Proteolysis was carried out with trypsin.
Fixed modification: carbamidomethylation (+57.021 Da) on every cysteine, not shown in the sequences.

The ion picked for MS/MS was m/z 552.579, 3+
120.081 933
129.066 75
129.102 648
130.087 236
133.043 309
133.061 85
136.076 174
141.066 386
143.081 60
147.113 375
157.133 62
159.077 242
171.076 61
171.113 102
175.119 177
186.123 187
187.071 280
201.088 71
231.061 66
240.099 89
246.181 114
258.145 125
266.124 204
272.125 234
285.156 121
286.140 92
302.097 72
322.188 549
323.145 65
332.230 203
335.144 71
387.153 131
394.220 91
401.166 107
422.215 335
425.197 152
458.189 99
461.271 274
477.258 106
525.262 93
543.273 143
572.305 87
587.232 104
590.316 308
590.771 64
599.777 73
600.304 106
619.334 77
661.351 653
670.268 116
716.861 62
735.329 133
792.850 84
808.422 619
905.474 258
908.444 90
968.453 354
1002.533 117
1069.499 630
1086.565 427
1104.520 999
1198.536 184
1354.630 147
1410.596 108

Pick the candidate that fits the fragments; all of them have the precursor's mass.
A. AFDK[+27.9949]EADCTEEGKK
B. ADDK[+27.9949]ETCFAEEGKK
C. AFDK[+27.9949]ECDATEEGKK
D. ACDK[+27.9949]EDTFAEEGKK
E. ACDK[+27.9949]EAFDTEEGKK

Candidate B. The b and y ion matches total 5 for A, 17 for B, 5 for C, 7 for D and 5 for E.

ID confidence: high
Explained peaks: 120.081: immonium F, 129.102: y1-H2O, 130.087: y1-NH3, 133.043: immonium C(cam), 147.113: y1, 159.077: a2, 186.123: GK internal, 187.071: b2, 201.088: AE internal, 231.061: DD internal, 258.145: K[+27.9949]E-CO internal, 272.125: DK[+27.9949] internal, 286.140: K[+27.9949]E internal, 302.097: b3, 332.230: y3, 387.153: DDK[+27.9949] internal, 401.166: DK[+27.9949]E internal, 458.189: b4, 461.271: y4, 572.305: y5-H2O, 587.232: b5, 590.316: y5, 590.771: y10-H2O 2+, 599.777: y10 2+, 661.351: y6, 670.268: b6-H2O, 735.329: y12 2+, 792.850: y13 2+, 808.422: y7, 968.453: y8, 1069.499: y9, 1198.536: y10, 1354.630: y11